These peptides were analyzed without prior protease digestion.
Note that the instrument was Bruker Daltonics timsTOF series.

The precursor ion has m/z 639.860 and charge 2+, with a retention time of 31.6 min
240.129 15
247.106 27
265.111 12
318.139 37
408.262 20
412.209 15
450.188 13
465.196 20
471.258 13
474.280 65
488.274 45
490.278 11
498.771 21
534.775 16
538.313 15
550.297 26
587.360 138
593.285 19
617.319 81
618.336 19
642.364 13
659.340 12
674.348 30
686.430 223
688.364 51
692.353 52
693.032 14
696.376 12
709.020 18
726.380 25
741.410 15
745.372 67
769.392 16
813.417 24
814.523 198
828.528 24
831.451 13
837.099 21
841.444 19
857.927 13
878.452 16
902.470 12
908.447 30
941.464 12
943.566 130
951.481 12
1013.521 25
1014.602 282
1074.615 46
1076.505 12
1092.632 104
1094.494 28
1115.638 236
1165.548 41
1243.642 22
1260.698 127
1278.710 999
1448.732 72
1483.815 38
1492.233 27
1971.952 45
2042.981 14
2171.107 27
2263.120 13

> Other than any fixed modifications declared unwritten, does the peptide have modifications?
None.

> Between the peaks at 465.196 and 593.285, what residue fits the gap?
The separation is 128.089, consistent with lysine (K) at residue mass 128.095.

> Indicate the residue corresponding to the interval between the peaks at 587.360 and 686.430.
The gap amounts to 99.070; the matching residue is valine (V) at residue mass 99.068.

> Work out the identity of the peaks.
y3: 474.280
y4: 587.360
y5: 686.430
y6: 814.523
y7: 943.566
y8: 1014.602
y9: 1115.638
b2: 265.111
b4: 465.196
b5: 593.285
b6: 692.353
b9: 1074.615
b2-H2O: 247.106
b3-H2O: 318.139
b6-H2O: 674.348
p: 1278.710

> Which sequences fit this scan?
YTAEKVIIRW, 99%

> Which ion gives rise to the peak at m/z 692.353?
Ion: b6. m/z: 692.353. Corresponds to the first 6 residues (YTAEKV), charge 1+.

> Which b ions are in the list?
b2, b4, b5, b6 and b9.